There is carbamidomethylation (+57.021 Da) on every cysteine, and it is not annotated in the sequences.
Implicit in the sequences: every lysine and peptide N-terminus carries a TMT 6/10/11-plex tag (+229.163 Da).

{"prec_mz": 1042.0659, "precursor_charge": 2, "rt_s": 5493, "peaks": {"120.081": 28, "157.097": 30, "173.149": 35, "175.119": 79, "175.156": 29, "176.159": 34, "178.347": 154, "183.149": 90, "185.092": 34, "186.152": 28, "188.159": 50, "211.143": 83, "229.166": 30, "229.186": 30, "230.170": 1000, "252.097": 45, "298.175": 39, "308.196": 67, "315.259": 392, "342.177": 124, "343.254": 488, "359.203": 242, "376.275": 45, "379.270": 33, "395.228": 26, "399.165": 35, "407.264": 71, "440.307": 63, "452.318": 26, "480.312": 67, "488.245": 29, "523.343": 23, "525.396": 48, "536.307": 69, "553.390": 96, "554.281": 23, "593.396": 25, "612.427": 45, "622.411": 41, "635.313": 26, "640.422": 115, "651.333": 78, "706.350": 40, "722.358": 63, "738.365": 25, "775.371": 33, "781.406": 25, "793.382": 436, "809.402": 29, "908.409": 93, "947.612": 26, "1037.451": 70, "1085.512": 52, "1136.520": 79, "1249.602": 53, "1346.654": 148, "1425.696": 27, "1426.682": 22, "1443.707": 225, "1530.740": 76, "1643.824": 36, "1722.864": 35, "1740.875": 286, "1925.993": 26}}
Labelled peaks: 175.119 [y1 +R], 359.203 [y3 +PS], 488.245 [y4 +E], 635.313 [y5 +F], 706.350 [y6 +A], 793.382 [y7 +S], 908.409 [y8 +D], 1037.451 [y9 +E], 1136.520 [y10 +V], 1249.602 [y11 +L], 1346.654 [y12 +P], 1443.707 [y13 +P], 722.358 [y13++], 1530.740 [y14 +S], 1643.824 [y15 +L], 1740.875 [y16 +P], 343.254 [b1 +L], 440.307 [b2 +P], 553.390 [b3 +L], 640.422 [b4 +S], 947.612 [b7 +PPL], 342.177 [y3-NH3], 775.371 [y7-H2O], 1425.696 [y13-H2O], 1426.682 [y13-NH3], 1722.864 [y16-H2O], 622.411 [b4-H2O], 315.259 [a1], 525.396 [a3], 612.427 [a4], 157.097 [internal SP-CO], 183.149 [internal PL-CO], 185.092 [internal SP], 211.143 [internal PL], 298.175 [internal PLS], 308.196 [internal PPL], 395.228 [internal PLSP], 407.264 [internal PPLV], 536.307 [internal PPLVE], 554.281 [internal PLVED], 651.333 [internal PPLVED], 120.081 [immonium F], 230.170 [whole tag]
Best candidate: LPLSPPLVEDSAFEPSR
Match probability: 0.99
Molecular formula: C92[13C]4H152N21[15N]O29
Calculated mass: 2082.1200 Da
Error: -1.3 ppm
Share of listed intensity explained: 86%
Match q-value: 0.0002
Taxon: Homo sapiens

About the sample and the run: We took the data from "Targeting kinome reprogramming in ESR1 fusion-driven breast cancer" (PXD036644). Organisms in this study: Homo sapiens and Mus musculus. Conditions of this sample: material: patient-derived xenograft tumor; clinical group: ER-positive breast cancer; fraction: 05. Digested with trypsin. Instrument used: LTQ Orbitrap. Fragmentation used: HCD.